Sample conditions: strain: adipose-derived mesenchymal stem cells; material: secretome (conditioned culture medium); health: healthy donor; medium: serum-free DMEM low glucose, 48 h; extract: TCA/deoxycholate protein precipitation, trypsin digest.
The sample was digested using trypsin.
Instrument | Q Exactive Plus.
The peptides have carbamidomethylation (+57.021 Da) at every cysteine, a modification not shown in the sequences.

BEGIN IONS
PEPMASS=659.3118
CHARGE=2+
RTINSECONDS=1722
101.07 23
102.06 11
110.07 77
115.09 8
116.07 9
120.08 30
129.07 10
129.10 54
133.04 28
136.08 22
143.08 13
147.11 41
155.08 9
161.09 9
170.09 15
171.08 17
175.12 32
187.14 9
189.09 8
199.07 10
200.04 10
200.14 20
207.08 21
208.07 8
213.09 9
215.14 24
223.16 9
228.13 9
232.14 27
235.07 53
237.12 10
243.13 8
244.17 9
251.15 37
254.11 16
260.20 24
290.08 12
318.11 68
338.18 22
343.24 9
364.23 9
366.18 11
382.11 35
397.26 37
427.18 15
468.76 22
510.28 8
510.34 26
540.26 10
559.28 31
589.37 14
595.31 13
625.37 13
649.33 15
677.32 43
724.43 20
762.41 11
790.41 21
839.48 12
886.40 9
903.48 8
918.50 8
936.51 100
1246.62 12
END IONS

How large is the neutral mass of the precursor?
1316.609 Da; that is (m/z − 1.00728) times 2.

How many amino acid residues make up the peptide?
It contains 11 residues.

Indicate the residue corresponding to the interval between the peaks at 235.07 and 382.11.
The gap comes to 147.04. The residue that fits is methionine (M) with oxidation, residue mass 147.04.

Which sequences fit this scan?
* M(+15.99)SM(+15.99)PDVDLHLK - 99%

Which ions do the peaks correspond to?
  147.11 y1
  260.20 y2
  397.26 y3
  510.34 y4
  625.37 y5
  724.43 y6
  936.51 y8
  468.76 y8(2+)
  235.07 b2
  382.11 b3
  129.10 y1-H2O
  918.50 y8-H2O
  171.08 b2-CH4SO
  318.11 b3-CH4SO
  207.08 a2
  364.23 int. LHL
  366.18 int. DLH
  427.18 int. PDVD
  540.26 int. PDVDL
  677.32 int. PDVDLH
  110.07 imm(H)

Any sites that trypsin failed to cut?
None.

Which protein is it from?
AHNAK nucleoprotein (AHNAK, A0A8C0MJ24), residues 1187 to 1197; number of other genes with the same peptide: 3.

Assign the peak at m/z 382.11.
At m/z 382.11: b3, corresponding to the first 3 residues (MSM), charge 1+.